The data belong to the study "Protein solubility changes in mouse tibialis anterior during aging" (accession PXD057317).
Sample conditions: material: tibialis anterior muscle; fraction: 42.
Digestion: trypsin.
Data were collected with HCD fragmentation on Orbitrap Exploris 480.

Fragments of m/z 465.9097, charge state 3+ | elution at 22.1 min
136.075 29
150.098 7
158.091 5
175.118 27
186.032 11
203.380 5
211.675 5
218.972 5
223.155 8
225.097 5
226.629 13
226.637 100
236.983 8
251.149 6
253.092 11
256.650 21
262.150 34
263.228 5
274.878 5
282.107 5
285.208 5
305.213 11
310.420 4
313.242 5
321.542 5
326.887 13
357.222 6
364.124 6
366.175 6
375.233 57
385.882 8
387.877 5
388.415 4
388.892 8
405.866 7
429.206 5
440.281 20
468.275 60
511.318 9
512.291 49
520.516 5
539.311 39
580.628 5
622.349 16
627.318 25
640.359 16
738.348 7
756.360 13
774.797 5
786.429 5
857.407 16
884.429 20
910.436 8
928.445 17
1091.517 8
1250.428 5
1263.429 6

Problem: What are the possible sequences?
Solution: [TMTpro]-YATEDHLSR (confident)

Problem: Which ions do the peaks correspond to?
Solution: 468.275 [b1], 375.233 [y3], 512.291 [y4], 539.311 [b2], 262.150 [y2], 136.075 [imm Y], 175.118 [y1], 627.318 [y5], 256.650 [y4++], 440.281 [a1], 884.429 [b5], 928.445 [y8], 640.359 [b3], 622.349 [b3-H2O], 857.407 [y7], 756.360 [y6], 305.213 [whole tag], 253.092 [internal DH], 511.318 [a2], 223.155 [internal HL-CO], 910.436 [y8-H2O], 738.348 [y6-H2O], 357.222 [y3-H2O], 251.149 [internal HL], 366.175 [internal DHL], 158.091 [y1-NH3], 429.206 [y7++], 225.097 [internal DH-CO]

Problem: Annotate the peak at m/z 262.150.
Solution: The peak at m/z 262.150 belongs to y2, i.e. the last 2 residues (SR), charge 1+.

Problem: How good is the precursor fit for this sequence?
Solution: theoretical_mz=465.9111; error=-3.0 ppm.